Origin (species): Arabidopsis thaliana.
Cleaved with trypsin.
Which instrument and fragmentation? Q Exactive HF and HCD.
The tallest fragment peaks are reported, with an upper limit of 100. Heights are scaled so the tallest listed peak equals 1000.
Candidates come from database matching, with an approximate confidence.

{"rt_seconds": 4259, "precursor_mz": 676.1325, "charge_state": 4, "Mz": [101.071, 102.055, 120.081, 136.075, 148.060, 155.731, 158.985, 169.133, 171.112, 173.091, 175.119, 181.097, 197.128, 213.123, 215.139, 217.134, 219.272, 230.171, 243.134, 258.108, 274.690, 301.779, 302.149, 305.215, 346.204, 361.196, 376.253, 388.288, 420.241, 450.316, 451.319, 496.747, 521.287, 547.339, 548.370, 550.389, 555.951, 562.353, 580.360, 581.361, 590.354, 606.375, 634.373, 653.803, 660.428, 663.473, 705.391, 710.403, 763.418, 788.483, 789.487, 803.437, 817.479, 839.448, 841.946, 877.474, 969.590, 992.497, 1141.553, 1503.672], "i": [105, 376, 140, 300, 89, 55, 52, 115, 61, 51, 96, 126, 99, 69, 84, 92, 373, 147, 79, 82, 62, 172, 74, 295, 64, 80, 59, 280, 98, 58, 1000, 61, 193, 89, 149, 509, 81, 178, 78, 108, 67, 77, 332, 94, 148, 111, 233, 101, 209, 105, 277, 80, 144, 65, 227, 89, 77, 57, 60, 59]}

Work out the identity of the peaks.
m/z 102.06: imm E
m/z 258.11: int GAE
m/z 305.22: cleaved tag
m/z 420.24: b1
m/z 451.32: y1
m/z 521.29: b2
m/z 550.39: y2
m/z 606.38: a3
m/z 634.37: b3
m/z 663.47: y3
m/z 763.42: b4
m/z 841.95: b9^2
m/z 877.47: b5
m/z 992.50: b6

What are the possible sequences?
[TMTpro]-DTLENDEEK[TMTpro]VGAEIVK[TMTpro], probability 0.99

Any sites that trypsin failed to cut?
After K9; 1 in total.

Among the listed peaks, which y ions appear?
y1, y2 and y3.

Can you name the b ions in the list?
b1, b2, b3, b4, b5, b6 and b9.

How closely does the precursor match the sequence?
We calculate m/z 676.1324, so the error is +0.2 ppm.